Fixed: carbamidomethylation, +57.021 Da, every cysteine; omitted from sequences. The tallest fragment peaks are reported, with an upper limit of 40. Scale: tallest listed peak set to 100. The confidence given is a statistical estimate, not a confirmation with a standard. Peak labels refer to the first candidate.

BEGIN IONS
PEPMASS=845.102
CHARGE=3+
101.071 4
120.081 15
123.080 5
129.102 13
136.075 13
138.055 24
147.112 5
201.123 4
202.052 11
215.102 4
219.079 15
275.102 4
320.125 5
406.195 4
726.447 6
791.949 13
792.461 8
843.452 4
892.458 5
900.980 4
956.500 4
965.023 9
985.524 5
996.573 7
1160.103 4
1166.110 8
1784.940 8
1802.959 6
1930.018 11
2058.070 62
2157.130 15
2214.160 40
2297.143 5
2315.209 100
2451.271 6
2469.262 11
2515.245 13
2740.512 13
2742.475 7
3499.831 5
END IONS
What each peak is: y6+ 726.447; y9+ 996.573; y14++ 791.949; y15++ 900.980; y16++ 965.023; y17+ 2058.070; y18+ 2157.130; y19+ 2214.160; y20+ 2315.209; b2+ 219.079; b3+ 320.125; y16-NH3++ 956.500; imm(Q) 101.071; imm(Y) 136.075
Candidates, best first: {"AM(ox)TGVEQW(diox)PYRAVAQALEVIPR": "40%"}
Observed mass: 2532.284 Da

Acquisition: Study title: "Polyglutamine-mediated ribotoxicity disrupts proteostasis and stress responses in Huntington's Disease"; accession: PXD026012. The study covers Homo sapiens and Mus musculus. The study asks how polyglutamine-expanded huntingtin disrupts translation, leading to ribosome pausing, collisions and eIF5A depletion in Huntington's disease models. Proteomics was done on isolated polysomes, including RNase-digested polysomes, and on detergent-resistant aggregate fractions from HD mouse brain and cultured cells. Sample conditions: method: HCD, Orbitrap MS/MS peak list (MaxQuant). Digest: trypsin. Note that fragments of known charge are reported as if singly charged.